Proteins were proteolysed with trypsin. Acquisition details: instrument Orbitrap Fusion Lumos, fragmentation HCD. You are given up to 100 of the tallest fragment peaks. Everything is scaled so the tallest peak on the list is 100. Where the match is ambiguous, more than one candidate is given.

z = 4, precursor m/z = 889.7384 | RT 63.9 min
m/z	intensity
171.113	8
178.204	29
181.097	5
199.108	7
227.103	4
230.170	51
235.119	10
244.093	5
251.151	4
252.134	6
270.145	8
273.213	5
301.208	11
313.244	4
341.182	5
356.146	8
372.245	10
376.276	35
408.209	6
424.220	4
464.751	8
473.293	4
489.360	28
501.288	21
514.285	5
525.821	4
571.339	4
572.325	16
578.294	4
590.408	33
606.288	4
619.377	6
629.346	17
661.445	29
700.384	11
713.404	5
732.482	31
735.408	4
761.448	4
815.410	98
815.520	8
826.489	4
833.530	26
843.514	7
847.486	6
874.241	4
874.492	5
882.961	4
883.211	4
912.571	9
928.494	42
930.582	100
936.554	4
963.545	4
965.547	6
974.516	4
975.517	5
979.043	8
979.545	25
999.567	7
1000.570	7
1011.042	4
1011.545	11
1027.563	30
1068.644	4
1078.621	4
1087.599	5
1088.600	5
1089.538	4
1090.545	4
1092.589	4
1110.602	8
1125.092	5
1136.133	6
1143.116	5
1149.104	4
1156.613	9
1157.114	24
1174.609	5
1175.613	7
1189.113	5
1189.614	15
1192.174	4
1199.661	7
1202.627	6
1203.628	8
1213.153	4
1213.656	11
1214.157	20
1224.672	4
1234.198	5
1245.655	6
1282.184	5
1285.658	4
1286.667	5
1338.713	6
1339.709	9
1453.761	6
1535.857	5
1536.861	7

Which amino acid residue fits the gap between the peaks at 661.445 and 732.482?
The observed gap, 71.037, agrees with the residue mass of alanine (A), 71.037.

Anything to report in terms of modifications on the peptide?
Yes, specifically a TMT 6/10/11-plex tag on the N-terminus, oxidation on M10, a TMT 6/10/11-plex tag on K15 and a TMT 6/10/11-plex tag on K27.

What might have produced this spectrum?
[TMT6plex]-AAEAGADLVM[Oxidation]LDNFK[TMT6plex]PEELHPTAATLK[TMT6plex]
How sure: 99%
Could also be: none

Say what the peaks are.
376.276 y1 +K[TMT6plex]
489.360 y2 +L
590.408 y3 +T
661.445 y4 +A
732.482 y5 +A
833.530 y6 +T
930.582 y7 +P
1535.857 y12
301.208 b1 +[TMT6plex]-A
372.245 b2 +A
501.288 b3 +E
572.325 b4 +A
629.346 b5 +G
700.384 b6 +A
815.410 b7 +D
928.494 b8 +L
1027.563 b9 +V
1174.609 b10 +M[Oxidation]
1011.042 b15++
815.520 y6-H2O
912.571 y7-H2O
1110.602 b10-CH4SO
1338.713 b12-CH4SO
273.213 a1
473.293 a3
999.567 a9
171.113 internal PT-CO
181.097 internal PT-H2O
199.108 internal PT
227.103 internal PE
235.119 internal HP
244.093 internal GAD
251.151 internal LH
252.134 internal PTA-H2O
270.145 internal PTA
341.182 internal PTAA
356.146 internal PEE
606.288 internal PEELH
619.377 internal NFK[TMT6plex]
713.404 internal K[TMT6plex]PEE
230.170 tag ion
1000.570 a9 iso1
1339.709 b12-CH4SO iso1
1536.861 y12 iso1

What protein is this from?
Nicotinate-nucleotide pyrophosphorylase [carboxylating] (Qprt, Q91X91), residues 211 to 237.